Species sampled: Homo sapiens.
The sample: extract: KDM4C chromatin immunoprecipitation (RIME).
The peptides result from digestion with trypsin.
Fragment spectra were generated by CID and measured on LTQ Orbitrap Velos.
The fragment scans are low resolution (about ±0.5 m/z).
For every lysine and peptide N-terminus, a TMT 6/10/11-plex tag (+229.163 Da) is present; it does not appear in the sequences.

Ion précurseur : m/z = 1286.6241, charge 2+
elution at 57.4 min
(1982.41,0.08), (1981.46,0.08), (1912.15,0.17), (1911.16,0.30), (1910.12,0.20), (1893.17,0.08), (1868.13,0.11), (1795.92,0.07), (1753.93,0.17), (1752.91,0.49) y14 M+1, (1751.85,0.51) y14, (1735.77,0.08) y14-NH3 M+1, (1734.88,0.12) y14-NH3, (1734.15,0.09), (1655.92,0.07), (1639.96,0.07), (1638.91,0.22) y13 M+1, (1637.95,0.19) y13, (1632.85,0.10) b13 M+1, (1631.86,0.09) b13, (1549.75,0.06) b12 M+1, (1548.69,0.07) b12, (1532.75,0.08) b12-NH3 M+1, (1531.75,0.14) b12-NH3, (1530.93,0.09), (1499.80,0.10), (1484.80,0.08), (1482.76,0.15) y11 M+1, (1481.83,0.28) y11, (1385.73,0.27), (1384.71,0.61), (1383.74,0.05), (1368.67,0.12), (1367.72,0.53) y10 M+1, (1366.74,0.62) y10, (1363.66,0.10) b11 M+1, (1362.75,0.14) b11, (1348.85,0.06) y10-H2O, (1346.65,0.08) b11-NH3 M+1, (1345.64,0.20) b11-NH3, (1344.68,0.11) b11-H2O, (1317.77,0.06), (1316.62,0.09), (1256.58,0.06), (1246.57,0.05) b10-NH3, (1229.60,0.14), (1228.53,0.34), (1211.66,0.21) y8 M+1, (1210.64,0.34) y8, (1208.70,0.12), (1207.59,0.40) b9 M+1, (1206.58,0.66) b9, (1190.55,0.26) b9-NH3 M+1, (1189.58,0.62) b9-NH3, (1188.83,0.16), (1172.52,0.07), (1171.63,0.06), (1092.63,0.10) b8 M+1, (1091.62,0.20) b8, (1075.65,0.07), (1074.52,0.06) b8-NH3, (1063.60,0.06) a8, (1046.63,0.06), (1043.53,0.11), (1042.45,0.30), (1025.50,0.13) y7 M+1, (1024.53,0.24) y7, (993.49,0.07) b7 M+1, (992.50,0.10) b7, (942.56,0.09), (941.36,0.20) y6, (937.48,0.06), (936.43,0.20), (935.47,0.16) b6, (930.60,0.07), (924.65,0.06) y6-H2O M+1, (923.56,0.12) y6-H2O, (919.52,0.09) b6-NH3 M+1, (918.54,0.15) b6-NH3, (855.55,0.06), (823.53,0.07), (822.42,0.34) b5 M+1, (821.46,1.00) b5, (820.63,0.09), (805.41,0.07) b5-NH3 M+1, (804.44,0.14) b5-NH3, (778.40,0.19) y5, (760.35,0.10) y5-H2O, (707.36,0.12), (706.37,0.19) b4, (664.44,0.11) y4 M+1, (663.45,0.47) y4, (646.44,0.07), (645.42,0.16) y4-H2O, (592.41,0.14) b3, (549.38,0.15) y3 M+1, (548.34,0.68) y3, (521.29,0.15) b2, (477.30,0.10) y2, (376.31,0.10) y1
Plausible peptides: {"QYANDNGVDGVWT(-h2o)YDDATK": "favoured, 65%", "QYANDNGVDGVWTYD(-h2o)DATK": "outside chance, 10%", "QYANDNGVD(-h2o)GVWTYDDATK": "outside chance, 10%"}
The doubt is over which residue is modified.
Source protein: Immunoglobulin G-binding protein G (spg, P06654); Protein's organism: Streptococcus sp.; Measured neutral mass: 2571.234 Da